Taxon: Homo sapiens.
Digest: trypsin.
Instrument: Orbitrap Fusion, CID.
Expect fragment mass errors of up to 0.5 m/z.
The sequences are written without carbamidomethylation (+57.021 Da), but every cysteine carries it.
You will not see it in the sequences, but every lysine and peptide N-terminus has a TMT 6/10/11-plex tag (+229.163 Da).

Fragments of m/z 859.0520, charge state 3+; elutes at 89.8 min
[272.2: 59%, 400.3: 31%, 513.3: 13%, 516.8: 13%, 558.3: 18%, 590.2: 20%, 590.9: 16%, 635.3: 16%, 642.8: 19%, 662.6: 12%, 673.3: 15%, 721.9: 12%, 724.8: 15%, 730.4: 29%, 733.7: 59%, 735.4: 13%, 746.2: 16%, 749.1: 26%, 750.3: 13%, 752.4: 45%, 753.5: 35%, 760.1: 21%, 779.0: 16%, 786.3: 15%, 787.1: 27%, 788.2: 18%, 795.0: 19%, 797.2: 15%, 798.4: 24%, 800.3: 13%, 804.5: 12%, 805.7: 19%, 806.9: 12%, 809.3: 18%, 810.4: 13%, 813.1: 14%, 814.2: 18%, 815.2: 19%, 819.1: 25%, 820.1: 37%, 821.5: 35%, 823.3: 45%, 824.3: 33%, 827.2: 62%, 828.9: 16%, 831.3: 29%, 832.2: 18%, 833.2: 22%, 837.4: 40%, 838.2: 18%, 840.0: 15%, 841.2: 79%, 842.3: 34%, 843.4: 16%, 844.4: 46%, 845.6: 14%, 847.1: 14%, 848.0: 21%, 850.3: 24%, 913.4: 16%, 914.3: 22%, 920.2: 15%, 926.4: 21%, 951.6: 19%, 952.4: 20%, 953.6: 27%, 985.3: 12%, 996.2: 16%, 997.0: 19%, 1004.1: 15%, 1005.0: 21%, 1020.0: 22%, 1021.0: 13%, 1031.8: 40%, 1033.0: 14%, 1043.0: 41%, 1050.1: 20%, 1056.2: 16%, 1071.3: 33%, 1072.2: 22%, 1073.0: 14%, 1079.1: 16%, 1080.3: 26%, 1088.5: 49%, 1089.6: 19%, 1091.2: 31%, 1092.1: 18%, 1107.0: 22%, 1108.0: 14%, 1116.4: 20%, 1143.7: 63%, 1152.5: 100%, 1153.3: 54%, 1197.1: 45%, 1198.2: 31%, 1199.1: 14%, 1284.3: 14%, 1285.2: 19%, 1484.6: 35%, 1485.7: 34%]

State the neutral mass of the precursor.
2574.134 Da; that is (m/z − 1.00728) times 3.

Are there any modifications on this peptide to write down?
Negative.

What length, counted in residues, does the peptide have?
Number of residues: 22.

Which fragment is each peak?
272.2 → y2
400.3 → y3
513.3 → y4
673.3 → y5
730.4 → y6
844.4 → y8
1091.2 → y10
814.2 → y15++
635.3 → b4
1284.3 → b10
1484.6 → b12
786.3 → b13++
1031.8 → b18++
1088.5 → b19++
1152.5 → b20++
733.7 → b12-H2O++
1092.1 → y10 isotope
1485.7 → b12 isotope

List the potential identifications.
TGSCCGPTFSSLSCGGGCLQPR
ID confidence: 0.99

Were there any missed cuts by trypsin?
No site was missed.